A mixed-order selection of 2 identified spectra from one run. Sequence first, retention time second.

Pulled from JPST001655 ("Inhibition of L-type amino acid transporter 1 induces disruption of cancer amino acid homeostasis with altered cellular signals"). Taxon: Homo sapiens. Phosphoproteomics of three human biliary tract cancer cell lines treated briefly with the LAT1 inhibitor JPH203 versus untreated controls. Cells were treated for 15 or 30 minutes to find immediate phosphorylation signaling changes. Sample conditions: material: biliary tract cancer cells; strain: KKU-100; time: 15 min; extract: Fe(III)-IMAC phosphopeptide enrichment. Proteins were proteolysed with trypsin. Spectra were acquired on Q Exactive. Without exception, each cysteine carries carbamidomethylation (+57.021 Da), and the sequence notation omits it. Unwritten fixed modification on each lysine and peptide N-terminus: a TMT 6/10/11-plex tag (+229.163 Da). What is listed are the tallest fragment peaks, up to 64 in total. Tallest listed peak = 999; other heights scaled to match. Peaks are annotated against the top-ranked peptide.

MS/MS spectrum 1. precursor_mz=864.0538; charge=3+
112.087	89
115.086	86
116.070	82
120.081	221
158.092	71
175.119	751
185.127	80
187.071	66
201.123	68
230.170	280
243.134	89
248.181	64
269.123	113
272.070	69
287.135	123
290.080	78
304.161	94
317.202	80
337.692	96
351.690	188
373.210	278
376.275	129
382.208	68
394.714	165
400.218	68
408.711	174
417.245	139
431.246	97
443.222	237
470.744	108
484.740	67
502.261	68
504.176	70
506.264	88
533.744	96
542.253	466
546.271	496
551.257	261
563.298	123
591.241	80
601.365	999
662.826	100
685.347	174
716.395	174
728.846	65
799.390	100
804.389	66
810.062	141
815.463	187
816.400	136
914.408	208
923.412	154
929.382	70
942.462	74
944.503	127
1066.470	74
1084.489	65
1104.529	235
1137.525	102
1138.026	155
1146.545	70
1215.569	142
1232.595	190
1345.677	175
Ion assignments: 175.119 -> y(1) | 304.161 -> y(2) | 417.245 -> y(3) | 601.365 -> y(5) | 716.395 -> y(6) | 815.463 -> y(7) | 944.503 -> y(8) | 1104.529 -> y(9) | 1232.595 -> y(10) | 1345.677 -> y(11) | 317.202 -> b(1) | 431.246 -> b(2) | 546.271 -> b(3) | 351.690 -> b(4)++ | 408.711 -> b(5)++ | 158.092 -> y(1)-NH3 | 287.135 -> y(2)-NH3 | 400.218 -> y(3)-NH3 | 1215.569 -> y(10)-NH3 | 685.347 -> b(4)-NH3 | 799.390 -> b(5)-NH3 | 443.222 -> b(6)-H3PO4++ | 185.127 -> int. AL | 187.071 -> int. DA | 243.134 -> int. LE | 272.070 -> int. CE-H2O | 290.080 -> int. CE | 504.176 -> int. CEVD | 112.087 -> R-NH3 immonium | 230.170 -> whole tag
Hits:
1. SNDRNS[Phospho]M[Oxidation]DIQCEVDALLER	99%
RT: 89.7 min

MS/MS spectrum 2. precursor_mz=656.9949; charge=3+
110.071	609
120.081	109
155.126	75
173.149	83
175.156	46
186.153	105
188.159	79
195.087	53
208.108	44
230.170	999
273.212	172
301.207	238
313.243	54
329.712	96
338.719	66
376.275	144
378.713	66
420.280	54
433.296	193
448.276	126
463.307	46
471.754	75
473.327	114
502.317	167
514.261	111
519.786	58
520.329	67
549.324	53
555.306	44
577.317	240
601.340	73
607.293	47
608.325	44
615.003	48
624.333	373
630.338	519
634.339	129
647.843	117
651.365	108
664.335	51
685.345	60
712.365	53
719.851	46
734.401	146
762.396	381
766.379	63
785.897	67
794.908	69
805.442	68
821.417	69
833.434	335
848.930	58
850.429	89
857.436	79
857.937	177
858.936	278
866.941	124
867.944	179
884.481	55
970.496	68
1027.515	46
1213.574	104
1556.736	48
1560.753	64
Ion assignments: 376.275 -> y(1) | 433.296 -> y(2) | 301.207 -> b(1) | 448.276 -> b(2) | 577.317 -> b(3) | 634.339 -> b(4) | 762.396 -> b(5) | 833.434 -> b(6) | 970.496 -> b(7) | 1027.515 -> b(8) | 514.261 -> b(8)++ | 1213.574 -> b(10) | 607.293 -> b(10)++ | 685.345 -> b(11)++ | 502.317 -> y(3)-H3PO4 | 329.712 -> y(4)-H3PO4++ | 519.786 -> y(8)-H3PO4++ | 555.306 -> y(9)-H3PO4++ | 647.843 -> y(11)-H3PO4++ | 712.365 -> y(12)-H3PO4++ | 785.897 -> y(13)-H3PO4++ | 719.851 -> b(12)-H3PO4++ | 273.212 -> a(1) | 420.280 -> a(2) | 549.324 -> a(3) | 734.401 -> a(5) | 805.442 -> a(6) | 624.333 -> precursor-H3PO4+++ | 195.087 -> int. HG | 110.071 -> H immonium | 120.081 -> F immonium | 230.170 -> whole tag
Hits:
1. AFEGQAHGADRS[Phospho]GK	99%
RT: 41.4 min